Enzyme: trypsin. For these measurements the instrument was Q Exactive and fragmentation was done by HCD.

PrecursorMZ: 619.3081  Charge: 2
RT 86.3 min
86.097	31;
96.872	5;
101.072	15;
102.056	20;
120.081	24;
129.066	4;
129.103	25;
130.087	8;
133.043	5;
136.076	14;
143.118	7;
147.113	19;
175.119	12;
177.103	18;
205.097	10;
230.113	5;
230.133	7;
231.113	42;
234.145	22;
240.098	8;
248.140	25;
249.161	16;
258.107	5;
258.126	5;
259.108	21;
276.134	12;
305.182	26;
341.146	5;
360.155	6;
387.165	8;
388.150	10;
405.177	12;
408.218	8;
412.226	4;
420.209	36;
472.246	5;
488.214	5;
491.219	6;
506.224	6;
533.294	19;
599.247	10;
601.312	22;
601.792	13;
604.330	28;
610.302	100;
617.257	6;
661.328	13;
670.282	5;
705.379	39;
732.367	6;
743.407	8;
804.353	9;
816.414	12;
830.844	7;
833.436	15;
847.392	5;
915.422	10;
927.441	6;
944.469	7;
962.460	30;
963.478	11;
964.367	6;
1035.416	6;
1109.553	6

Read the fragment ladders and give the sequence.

Precursor neutral mass is 1236.602 Da (m/z 619.3081, charge state 2+).

y series read C-terminus first; origin at water plus a proton (19.018):
y1 147.113: +128.095 = K
y2 234.145: +87.032 = S
y3 305.182: +71.037 = A
y4 420.209: +115.027 = D
y5 533.294: +113.085 = L/I
y6 604.330: +71.036 = A
y7 705.379: +101.049 = T
y8 833.436: +128.057 = Q
y10 1109.553: +276.117 = a gap that fits E + F (order open)
What remains between the final y ion and the whole peptide (MH+)? 128.06 = Q

Reading the b ions from the N-terminus, with a proton (1.007) as the start:
b2 276.134: +275.127 = a gap that fits F + Q, or K + M(+15.99) (order open)
b3 405.177: +129.043 = E

Across the two ladders, b 276.134 to the complement of y 1109.553: 147.07 = F

The peptide comes out as QFEQTAIDASK, calculated mass 1236.599 Da. Caveat: nothing in these steps tells L from I.

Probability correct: 99%
Fragment ions: y1 (147.113) | y2 (234.145) | y3 (305.182) | y4 (420.209) | y5 (533.294) | y6 (604.330) | y7 (705.379) | y8 (833.436) | y10 (1109.553) | b2 (276.134) | b3 (405.177) | y1-H2O (129.103) | y1-NH3 (130.087) | y8-NH3 (816.414) | y8-H2O^2 (408.218) | y9-H2O (944.469) | b2-H2O (258.126) | b2-NH3 (259.108) | b3-H2O (387.165) | b3-NH3 (388.150) | b5-NH3 (617.257) | b8-H2O (915.422) | a1 (101.072) | a2 (248.140) | p-H2O^2 (610.302) | int QT (230.113) | int EQ-H2O (240.098) | int EQ (258.107) | int FEQT (506.224) | imm L/I (86.097) | imm E (102.056) | imm F (120.081)